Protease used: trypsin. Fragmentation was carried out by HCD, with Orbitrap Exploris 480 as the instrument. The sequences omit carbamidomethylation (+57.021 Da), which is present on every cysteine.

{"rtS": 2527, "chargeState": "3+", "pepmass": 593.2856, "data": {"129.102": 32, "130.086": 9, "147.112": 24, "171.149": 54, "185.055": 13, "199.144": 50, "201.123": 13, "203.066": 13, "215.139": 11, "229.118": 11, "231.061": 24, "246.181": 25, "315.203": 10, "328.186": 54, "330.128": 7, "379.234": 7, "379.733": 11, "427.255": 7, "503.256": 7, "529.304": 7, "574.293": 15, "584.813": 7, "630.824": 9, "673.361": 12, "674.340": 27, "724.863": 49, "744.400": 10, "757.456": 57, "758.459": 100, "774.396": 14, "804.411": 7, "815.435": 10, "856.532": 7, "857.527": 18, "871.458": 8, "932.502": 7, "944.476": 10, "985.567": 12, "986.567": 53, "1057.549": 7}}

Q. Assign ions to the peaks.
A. 147.112 [y1 +K] | 246.181 [y2 +V] | 804.411 [y7] | 932.502 [y8 +K] | 630.824 [y11^2 +AEQ] | 674.340 [y12^2 +S] | 724.863 [y13^2 +T] | 774.396 [y14^2 +V] | 231.061 [b2 +DD] | 330.128 [b3 +V] | 129.102 [y1-H2O] | 130.086 [y1-NH3] | 203.066 [a2]

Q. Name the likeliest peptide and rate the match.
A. DDVTSAEQKENTVDVK
Confidence: confident
Runners-up: nothing close
Likely co-fragmented peptide: VVEVPASNLKK, 2+, precursor 592.36. Ions: 199.144 [b2] | 328.186 [b3] | 427.255 [b4] | 757.456 [y7] | 985.567 [y9]